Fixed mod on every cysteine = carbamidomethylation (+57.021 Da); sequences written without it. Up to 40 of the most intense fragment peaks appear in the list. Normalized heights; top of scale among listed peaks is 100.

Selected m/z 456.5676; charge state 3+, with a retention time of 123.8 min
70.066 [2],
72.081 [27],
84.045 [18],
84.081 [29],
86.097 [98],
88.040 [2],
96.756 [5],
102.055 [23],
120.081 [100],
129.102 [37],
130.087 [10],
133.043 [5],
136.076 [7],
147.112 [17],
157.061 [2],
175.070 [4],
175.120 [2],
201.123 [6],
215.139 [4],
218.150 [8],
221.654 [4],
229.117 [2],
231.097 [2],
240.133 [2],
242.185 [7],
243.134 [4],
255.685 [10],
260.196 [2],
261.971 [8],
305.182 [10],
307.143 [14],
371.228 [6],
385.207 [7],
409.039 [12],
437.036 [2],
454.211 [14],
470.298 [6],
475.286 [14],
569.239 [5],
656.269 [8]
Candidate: LKEVLESDFCK (confident, 99%)
Molecular formula: C60H98N14O20S
Matched intensity: 81%
Cleavages seen: 8 of 10
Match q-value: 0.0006
Residues the ladder does not order: L1-K2, L5-E6
Fragment matches:
| m/z | ion |
|---|---|
| 147.112 | y1 |
| 307.143 | y2 |
| 454.211 | y3 |
| 569.239 | y4 |
| 656.269 | y5 |
| 242.185 | b2 |
| 371.228 | b3 |
| 470.298 | b4 |
| 129.102 | y1-H2O |
| 130.087 | y1-NH3 |
| 201.123 | int. EV-CO |
| 215.139 | int. LE-CO |
| 229.117 | int. EV |
| 243.134 | int. LE |
| 72.081 | V immonium |
| 84.045 | E-H2O immonium |
| 84.081 | K-NH3 immonium |
| 86.097 | L/I immonium |
| 88.040 | D immonium |
| 102.055 | E immonium |
| 120.081 | F immonium |
| 133.043 | C(cam) immonium |

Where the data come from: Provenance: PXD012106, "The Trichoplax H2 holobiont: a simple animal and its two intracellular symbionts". Source species: Trichoplax sp. H2. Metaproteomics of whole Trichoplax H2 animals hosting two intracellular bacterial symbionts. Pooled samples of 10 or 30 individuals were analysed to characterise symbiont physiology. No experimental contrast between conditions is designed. Recorded for this sample: material: whole animals. The protein sample was treated with trypsin for digestion. Data were collected with HCD fragmentation on Q Exactive.